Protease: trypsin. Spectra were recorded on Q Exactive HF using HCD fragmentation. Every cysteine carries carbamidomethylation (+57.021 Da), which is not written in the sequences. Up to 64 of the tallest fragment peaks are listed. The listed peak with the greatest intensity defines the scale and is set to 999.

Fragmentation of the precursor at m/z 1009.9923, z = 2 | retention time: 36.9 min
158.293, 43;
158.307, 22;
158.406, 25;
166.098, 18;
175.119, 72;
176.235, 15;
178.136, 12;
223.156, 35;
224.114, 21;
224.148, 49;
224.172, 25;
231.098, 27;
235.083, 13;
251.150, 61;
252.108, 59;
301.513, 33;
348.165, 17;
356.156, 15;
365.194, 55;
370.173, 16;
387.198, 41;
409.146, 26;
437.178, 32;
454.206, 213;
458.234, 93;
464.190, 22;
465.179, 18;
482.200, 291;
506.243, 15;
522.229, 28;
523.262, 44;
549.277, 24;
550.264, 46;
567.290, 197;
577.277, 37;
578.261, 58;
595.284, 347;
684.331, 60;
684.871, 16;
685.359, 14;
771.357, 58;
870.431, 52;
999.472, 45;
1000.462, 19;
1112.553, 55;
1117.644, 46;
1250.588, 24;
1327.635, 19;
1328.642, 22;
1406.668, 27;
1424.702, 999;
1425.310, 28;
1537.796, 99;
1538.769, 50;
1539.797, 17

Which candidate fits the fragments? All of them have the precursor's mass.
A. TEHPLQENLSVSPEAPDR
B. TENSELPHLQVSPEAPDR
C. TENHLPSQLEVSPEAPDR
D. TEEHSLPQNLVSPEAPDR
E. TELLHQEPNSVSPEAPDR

C, namely TENHLPSQLEVSPEAPDR. Matched ions (b and y): 7 for A, 7 for B, 14 for C, 8 for D and 7 for E.

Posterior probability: 0.99
Explained peaks: y1 = 175.119; internal-HL-CO = 223.156; internal-NH-CO = 224.114; b2 = 231.098; internal-HL = 251.150; internal-NH = 252.108; internal-NHL = 365.194; y3-NH3 = 370.173; y3 = 387.198; a4 = 454.206; y4 = 458.234; b4-H2O = 464.190; b4 = 482.200; a5 = 567.290; b5-H2O = 577.277; b5-NH3 = 578.261; b5 = 595.284; y6 = 684.331; y7 = 771.357; y8 = 870.431; y9 = 999.472; y10 = 1112.553; y12 = 1327.635; y12 isotope = 1328.642; y13 = 1424.702; y14 = 1537.796